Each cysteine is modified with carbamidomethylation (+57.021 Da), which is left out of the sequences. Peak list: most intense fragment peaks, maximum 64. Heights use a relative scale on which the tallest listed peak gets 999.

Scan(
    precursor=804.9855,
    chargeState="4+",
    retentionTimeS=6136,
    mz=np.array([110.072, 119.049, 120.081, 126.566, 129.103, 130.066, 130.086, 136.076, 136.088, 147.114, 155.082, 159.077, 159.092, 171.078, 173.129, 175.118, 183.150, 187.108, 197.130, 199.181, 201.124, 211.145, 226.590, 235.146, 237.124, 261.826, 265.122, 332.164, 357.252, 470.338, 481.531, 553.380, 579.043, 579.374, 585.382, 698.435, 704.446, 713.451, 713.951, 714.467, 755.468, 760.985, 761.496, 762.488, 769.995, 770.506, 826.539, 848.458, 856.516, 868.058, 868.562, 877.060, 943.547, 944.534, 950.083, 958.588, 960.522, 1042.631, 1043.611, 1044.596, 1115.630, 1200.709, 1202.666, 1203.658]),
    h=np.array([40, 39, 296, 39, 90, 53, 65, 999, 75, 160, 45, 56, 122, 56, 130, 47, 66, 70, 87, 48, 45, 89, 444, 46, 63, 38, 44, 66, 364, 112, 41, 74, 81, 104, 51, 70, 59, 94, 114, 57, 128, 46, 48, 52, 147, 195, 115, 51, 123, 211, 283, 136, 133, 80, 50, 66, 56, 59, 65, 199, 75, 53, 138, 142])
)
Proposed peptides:
  RGLLLKFLILGGGSLLTYVSATSTGEVLPIK (prob. 0.99)
PTMs: none
Molecular formula: C150H254N36O41
Theoretical neutral mass: 3215.8897 Da
Explained intensity: 67%
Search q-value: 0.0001
Source protein: Photosystem I reaction center subunit VI-1, chloroplastic (PSAH1, Q9SUI7)
Position in protein: 100-130
Order not fixed by the main ion series: R1-L5, K6-S14, E26-V27, P29-I30
Fragment assignments:
147.11: y1 +K
357.25: y3 +PI
470.34: y4 +L
698.44: y6 +EV
755.47: y7 +G
856.52: y8 +T
943.55: y9 +S
1044.60: y10 +T
1115.63: y11 +A
1202.67: y12 +S
553.38: b5
713.45: b14++
770.00: b15++ +L
826.54: b16++ +L
877.06: b17++ +T
958.59: b18++ +Y
129.10: y1-H2O
130.09: y1-NH3
704.45: b14-H2O++
760.99: b15-H2O++
868.06: b17-H2O++
950.08: b18-NH3++
1042.63: b20-H2O++
159.08: internal SA
173.13: internal SL-CO
183.15: internal LP-CO
187.11: internal VS
201.12: internal SL
211.15: internal LP
120.08: imm. F
136.08: imm. Y
713.95: b14++ isotope
868.56: b17-H2O++ isotope

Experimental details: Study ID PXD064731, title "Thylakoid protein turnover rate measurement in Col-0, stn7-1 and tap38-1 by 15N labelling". Taxonomy: Arabidopsis thaliana. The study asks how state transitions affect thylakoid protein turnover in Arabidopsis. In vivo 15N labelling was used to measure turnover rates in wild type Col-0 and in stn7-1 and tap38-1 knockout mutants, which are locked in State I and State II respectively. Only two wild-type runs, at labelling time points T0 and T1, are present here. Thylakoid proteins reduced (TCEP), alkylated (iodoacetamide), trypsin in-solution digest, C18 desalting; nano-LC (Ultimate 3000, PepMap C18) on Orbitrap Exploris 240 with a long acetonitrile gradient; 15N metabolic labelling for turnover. Sample conditions: strain: Col-0; genotype: wild type; treatment: 15N metabolic labelling. The peptides result from digestion with trypsin. Tandem mass spectra were obtained on Orbitrap Exploris 240 by means of HCD fragmentation.